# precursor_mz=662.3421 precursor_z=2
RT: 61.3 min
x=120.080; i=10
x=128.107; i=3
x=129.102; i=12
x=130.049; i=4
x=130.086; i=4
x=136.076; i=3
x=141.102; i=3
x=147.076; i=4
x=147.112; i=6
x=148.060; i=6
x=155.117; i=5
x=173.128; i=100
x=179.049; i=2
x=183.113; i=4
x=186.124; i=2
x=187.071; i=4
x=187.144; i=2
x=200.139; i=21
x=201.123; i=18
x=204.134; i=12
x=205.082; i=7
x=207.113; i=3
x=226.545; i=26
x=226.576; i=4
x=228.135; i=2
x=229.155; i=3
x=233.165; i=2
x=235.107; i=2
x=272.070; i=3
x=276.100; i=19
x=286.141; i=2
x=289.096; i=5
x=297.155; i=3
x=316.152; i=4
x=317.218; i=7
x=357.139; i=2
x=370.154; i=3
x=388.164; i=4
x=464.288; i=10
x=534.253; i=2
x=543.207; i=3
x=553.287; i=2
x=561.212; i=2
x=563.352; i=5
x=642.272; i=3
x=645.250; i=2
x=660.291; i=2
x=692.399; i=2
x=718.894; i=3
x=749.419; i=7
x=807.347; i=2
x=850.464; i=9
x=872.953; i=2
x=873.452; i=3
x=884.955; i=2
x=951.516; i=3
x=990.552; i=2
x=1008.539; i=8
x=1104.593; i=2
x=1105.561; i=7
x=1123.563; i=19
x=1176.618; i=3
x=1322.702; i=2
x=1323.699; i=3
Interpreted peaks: 147.112 [y1 +K] | 204.134 [y2 +G] | 317.218 [y3 +L] | 464.288 [y4 +F] | 563.352 [y5 +V] | 692.399 [y6 +E] | 749.419 [y7 +G] | 850.464 [y8 +T] | 951.516 [y9 +T] | 1008.539 [y10 +G] | 1123.563 [y11 +D] | 201.123 [b2 +SI] | 316.152 [b3 +D] | 129.102 [y1-H2O] | 130.086 [y1-NH3] | 186.124 [y2-H2O] | 1105.561 [y11-H2O] | 553.287 [y11-H2O++] | 183.113 [b2-H2O] | 173.128 [a2] | 187.071 [internal GE] | 286.141 [internal IDG] | 120.080 [immonium F]
Best match: SIDGTTGEVFLGK 99%
Mods: none | Molecular formula: C58H94N14O21 | Precursor mass error: -1.6 ppm | Intensity explained: 59% | Cleavages seen: 11 of 12 | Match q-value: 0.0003 | Measured neutral mass: 1322.670 Da | Termini: one end was not made by the enzyme | Order not fixed by the main ion series: S1-I2

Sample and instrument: Sampled organism(s): Fervidobacterium changbaicum. Protein digestion was performed with trypsin. The mass spectrometer used for acquisition was Orbitrap Exploris 480.